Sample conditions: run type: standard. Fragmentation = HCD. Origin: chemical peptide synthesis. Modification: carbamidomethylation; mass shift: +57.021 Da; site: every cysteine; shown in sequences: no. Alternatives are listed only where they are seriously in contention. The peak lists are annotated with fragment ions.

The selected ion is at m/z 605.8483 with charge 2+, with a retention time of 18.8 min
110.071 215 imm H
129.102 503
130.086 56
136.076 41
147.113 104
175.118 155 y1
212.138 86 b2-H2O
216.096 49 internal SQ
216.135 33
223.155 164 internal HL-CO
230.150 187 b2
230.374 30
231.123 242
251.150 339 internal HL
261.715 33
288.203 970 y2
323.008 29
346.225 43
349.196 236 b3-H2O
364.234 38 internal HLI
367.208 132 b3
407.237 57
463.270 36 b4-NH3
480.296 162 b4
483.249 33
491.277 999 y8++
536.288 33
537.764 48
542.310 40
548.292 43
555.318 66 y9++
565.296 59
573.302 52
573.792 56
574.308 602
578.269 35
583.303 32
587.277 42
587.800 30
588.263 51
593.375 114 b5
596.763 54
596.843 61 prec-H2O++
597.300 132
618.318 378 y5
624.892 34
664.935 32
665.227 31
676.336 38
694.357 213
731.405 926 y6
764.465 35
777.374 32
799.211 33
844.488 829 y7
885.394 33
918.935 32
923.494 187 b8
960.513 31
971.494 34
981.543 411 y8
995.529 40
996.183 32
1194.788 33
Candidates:
* TKHLISQDLR, 0.99
Mods: none | Elemental formula: C52H91N17O16 | Calculated mass: 1209.6830 Da | Error: -0.8 ppm | Share of listed intensity explained: 68% | Bonds covered: 7 of 9 | Observed mass: 1209.682 Da